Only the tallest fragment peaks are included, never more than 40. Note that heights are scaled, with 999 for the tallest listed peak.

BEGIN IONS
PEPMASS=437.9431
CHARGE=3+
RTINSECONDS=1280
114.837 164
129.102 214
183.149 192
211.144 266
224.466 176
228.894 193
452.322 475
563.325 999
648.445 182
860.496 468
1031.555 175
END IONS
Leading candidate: KPIIPVTPYKR [probable]
Formula: C63H106N16O14
Explained intensity: 74%
Cleavages seen: 3 of 10
Neutral mass: 1310.807 Da
Order taken from the database: K1-I4, P5-V6, P8-R11
Interpreted peaks:
183.15	int PI-CO
211.14	int PI
452.32	b4
563.33	y4
648.45	b6
860.50	y7

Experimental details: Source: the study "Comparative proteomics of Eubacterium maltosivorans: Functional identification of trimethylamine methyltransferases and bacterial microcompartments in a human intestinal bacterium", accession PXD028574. Source organism: Eubacterium maltosivorans. Sample conditions: material: cells; medium: basal medium with 2.5 g/L peptone and 2.5 g/L yeast extract; treatment: choline; dose: 20 mM; time: late exponential phase. Digestion: trypsin. The peptide ions were fragmented by HCD; the mass spectrometer was Orbitrap Exploris 480.